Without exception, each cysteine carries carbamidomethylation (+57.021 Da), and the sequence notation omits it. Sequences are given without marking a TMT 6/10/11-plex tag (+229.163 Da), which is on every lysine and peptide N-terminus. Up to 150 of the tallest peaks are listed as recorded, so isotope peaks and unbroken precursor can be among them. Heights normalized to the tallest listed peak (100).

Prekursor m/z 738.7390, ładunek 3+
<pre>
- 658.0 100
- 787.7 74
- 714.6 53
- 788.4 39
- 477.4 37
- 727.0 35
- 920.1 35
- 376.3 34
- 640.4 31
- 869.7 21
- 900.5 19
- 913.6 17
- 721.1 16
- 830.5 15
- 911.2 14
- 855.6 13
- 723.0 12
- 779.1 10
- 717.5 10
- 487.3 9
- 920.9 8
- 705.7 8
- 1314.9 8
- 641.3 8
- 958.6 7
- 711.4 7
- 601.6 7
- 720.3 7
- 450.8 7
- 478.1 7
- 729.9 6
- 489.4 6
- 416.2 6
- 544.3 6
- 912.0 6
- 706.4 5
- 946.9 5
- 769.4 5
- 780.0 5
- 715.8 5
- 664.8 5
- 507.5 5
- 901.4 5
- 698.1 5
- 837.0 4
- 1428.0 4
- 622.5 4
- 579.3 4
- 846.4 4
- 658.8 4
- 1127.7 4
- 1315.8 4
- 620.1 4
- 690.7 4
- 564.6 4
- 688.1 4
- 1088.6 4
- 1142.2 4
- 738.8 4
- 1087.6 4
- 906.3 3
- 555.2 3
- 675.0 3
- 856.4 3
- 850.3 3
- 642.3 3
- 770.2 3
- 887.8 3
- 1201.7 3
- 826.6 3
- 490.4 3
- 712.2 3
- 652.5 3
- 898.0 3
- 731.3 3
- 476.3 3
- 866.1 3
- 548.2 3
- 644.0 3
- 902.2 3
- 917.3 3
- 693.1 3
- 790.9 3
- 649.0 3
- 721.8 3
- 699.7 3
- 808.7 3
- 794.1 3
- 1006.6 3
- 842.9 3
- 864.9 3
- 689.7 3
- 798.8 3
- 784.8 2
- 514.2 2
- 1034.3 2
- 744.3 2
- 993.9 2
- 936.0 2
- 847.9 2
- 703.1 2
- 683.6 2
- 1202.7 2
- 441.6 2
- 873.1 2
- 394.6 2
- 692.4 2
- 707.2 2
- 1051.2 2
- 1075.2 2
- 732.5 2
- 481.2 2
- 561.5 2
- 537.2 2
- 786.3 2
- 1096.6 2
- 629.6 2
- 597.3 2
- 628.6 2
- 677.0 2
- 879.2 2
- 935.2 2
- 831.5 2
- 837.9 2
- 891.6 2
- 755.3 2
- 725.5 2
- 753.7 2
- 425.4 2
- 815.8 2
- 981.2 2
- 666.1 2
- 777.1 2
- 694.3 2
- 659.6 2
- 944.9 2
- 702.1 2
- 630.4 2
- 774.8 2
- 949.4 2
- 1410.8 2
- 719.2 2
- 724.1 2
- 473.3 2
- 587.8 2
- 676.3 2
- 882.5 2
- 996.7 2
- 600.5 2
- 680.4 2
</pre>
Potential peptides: {"WAPFVQENLLM(+15.99)YTK": 0.99}
PTMs: oxidation on M11; Formula: C99[13C]8H162N20[15N]2O26S; Theoretical neutral mass: 2213.1960 Da; Error: -0.4 ppm; Intensity explained: 50%; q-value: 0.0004; Species: Homo sapiens; Observed mass: 2213.195 Da; Order taken from the database: W1-A2, P3-V5
Ion assignments:
y1 376.3
y2 477.4
y3 640.4
y7 1127.7
b2 487.3
b5 830.5
b6 958.6
b7 1087.6
b8 1201.7
b9^2 658.0
b10^2 714.6
b12^2 869.7
b13^2 920.1
y3-18 622.5
y12-18^2 855.6
b10-18^2 705.7
b11-18^2 779.1
b13-18^2 911.2
b11^2 or y4 787.7
y5 or y13^2 900.5
y3+i 641.3
b5+i 831.5
b8+i 1202.7

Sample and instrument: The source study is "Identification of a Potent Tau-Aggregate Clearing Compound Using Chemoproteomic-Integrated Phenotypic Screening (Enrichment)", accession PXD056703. The biological material was derived from Homo sapiens. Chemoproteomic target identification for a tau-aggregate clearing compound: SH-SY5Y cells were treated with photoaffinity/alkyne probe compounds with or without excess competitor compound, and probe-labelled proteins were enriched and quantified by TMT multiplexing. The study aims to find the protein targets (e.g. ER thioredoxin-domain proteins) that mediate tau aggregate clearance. The digestion used trypsin. Precursors were fragmented using CID; instrument: Orbitrap Fusion Lumos. Expect fragment mass errors of up to 0.5 m/z.